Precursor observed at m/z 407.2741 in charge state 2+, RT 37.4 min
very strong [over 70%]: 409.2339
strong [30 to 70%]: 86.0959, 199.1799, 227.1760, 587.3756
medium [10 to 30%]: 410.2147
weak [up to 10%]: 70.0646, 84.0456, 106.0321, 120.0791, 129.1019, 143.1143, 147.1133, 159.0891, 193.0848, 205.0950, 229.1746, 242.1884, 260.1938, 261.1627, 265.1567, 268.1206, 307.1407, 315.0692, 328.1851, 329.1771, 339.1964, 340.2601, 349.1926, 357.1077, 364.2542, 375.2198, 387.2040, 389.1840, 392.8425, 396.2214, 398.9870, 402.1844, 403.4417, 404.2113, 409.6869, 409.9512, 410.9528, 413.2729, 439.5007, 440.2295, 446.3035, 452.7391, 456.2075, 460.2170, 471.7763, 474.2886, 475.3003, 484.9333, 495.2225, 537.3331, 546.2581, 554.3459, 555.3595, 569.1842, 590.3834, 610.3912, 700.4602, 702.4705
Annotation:
y1+ +K: 147.1133
y2+ +L: 260.1938
y3+ +D: 375.2198
y4+ +V: 474.2886
y5+ +L: 587.3756
y6+ +L: 700.4602
b2+ +LL: 227.1760
b3+ +L: 340.2601
b5+ +VD: 554.3459
y1-H2O+: 129.1019
y2-H2O+: 242.1884
a2+: 199.1799
int. LVD: 328.1851
imm(L/I): 86.0959
Hits:
1) LLLVDLK, probability 0.99
Precursor mass error: -4.3 ppm | Explained intensity: 45% | Bonds covered: 6 of 6 | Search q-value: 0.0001 | Order taken from the database: none

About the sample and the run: Sample origin: Methylotuvimicrobium alcaliphilum 20Z. Experimental condition: material: cells; medium: Pi medium with methane. Proteolysis: trypsin. Spectra were acquired on 6550 iFunnel Q-TOF LC/MS.